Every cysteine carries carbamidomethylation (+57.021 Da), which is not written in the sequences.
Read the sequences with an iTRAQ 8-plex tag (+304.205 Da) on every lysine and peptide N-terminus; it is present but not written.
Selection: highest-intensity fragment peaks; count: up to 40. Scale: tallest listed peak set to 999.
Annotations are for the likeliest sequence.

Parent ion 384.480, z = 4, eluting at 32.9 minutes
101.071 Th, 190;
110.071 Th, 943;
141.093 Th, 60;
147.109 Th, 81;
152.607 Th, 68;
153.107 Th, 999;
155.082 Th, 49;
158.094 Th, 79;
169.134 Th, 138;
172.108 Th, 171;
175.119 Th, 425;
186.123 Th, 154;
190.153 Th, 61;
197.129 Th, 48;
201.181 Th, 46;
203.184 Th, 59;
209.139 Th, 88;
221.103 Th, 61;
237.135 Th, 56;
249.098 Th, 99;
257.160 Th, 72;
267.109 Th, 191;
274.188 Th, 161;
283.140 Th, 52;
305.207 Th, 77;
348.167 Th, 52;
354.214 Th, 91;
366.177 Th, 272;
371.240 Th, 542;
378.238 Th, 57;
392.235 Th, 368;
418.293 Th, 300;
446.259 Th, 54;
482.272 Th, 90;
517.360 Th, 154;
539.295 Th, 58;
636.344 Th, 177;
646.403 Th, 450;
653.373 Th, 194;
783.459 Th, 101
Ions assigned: 175.119 is y1 +R; 274.188 is y2 +V; 371.240 is y3 +P; 186.123 is y3^2+; 653.373 is y6 +PGQ; 418.293 is b1 +L; 517.360 is b2 +V; 646.403 is b3 +E; 783.459 is b4 +H; 392.235 is b4^2+; 158.094 is y1-NH3; 257.160 is y2-NH3; 354.214 is y3-NH3; 482.272 is y4-NH3; 539.295 is y5-NH3; 636.344 is y6-NH3; 155.082 is internal PG; 169.134 is internal VP-CO; 197.129 is internal VP; 209.139 is internal HV-CO; 237.135 is internal HV; 249.098 is internal EH-H2O; 267.109 is internal EH; 283.140 is internal PGQ; 348.167 is internal VEH-H2O; 366.177 is internal VEH; 101.071 is imm Q; 110.071 is imm H
Match: LVEHVPGQPVR (prob. 99%)
Modifications: only the fixed ones; Monoisotopic mass: 1533.8934 Da; Intensity explained: 76%; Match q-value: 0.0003; Stretches of unproven order: P6-Q8

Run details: The origin of the sample is Capra hircus. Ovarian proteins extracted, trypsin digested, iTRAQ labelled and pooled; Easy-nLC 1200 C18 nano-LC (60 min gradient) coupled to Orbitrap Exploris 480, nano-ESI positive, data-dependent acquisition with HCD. The sample: strain: Anhui white goat; material: ovary; itraq mix: prepubertal and pubertal ovaries. Enzyme used for proteolysis: trypsin.